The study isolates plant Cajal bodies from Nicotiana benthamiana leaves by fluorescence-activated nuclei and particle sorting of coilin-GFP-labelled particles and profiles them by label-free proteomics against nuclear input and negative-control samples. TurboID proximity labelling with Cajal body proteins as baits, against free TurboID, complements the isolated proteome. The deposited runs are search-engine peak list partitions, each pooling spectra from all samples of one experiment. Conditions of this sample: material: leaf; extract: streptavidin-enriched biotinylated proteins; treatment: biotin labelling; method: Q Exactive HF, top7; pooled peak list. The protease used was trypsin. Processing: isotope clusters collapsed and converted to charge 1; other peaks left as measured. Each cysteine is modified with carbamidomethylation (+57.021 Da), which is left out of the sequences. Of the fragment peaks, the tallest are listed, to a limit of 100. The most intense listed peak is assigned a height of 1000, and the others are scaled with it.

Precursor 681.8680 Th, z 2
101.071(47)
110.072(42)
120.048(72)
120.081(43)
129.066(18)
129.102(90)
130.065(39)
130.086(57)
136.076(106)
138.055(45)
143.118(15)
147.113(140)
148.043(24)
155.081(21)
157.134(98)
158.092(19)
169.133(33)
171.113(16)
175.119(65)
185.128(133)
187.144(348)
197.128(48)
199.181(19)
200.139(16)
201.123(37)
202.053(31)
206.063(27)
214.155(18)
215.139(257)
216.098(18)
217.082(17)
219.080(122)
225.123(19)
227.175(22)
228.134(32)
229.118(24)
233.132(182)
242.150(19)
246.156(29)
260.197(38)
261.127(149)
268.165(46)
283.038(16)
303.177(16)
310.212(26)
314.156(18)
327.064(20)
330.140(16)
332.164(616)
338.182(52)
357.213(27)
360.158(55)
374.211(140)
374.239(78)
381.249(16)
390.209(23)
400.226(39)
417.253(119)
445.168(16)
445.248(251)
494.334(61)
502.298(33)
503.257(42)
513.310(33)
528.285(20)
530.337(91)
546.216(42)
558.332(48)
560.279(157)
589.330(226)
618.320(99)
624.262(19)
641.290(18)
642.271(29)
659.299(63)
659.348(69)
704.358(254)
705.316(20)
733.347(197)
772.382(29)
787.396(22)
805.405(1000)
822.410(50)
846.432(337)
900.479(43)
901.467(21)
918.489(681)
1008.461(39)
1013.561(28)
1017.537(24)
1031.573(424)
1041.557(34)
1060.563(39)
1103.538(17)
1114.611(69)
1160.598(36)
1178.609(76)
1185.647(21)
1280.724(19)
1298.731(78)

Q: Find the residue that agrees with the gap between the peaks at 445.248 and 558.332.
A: The spacing of 113.084 matches leucine or isoleucine (L/I), whose residue mass is 113.084.

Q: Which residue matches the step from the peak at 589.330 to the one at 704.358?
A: With a residue mass of 115.027, aspartate (D) matches the gap of 115.028.

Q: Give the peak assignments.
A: 101.071 is imm. Q, 129.102 is y1-H2O, 130.086 is y1-NH3, 147.113 is y1, 157.134 is a2, 185.128 is b2, 187.144 is internal-LT-CO, 197.128 is internal-LT-H2O, 199.181 is internal-LL-CO, 200.139 is internal-NI-CO, 215.139 is internal-LT, 216.098 is internal-SQ, 217.082 is internal-TD, 219.080 is internal-AM[Oxidation], 227.175 is internal-LL, 228.134 is internal-NI, 233.132 is internal-M[Oxidation]L-CO, 260.197 is y2, 261.127 is internal-M[Oxidation]L, 268.165 is b3-CH4SO, 314.156 is b3-H2O, 330.140 is internal-SQN, 332.164 is b3, 357.213 is y3-NH3, 374.211 is internal-M[Oxidation]LL, 374.239 is y3, 381.249 is b4-CH4SO, 417.253 is a4, 445.168 is internal-DSQN, 445.248 is b4, 494.334 is b5-CH4SO, 502.298 is y4, 530.337 is a5, 558.332 is b5, 589.330 is y5, 704.358 is y6, 787.396 is y7-H2O, 805.405 is y7, 900.479 is y8-H2O, 901.467 is y8-NH3, 918.489 is y8, 1013.561 is y9-H2O, 1031.573 is y9, 1103.538 is b10, 1114.611 is y10-CH4SO, 1160.598 is y10-H2O, 1178.609 is y10, 1185.647 is y11-CH4SO

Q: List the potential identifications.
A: LAM[Oxidation]LLTDSQNIK
Reliability: 99%

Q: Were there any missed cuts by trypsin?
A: No site was missed.

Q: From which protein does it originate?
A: Lysine--tRNA ligase (LOC104224877, A0A1U7WKX1, Nicotiana sylvestris), residues 545 to 556; the same sequence is also encoded elsewhere (other genes: 4).

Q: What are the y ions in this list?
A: y1, y2, y3, y4, y5, y6, y7, y8, y9 and y10.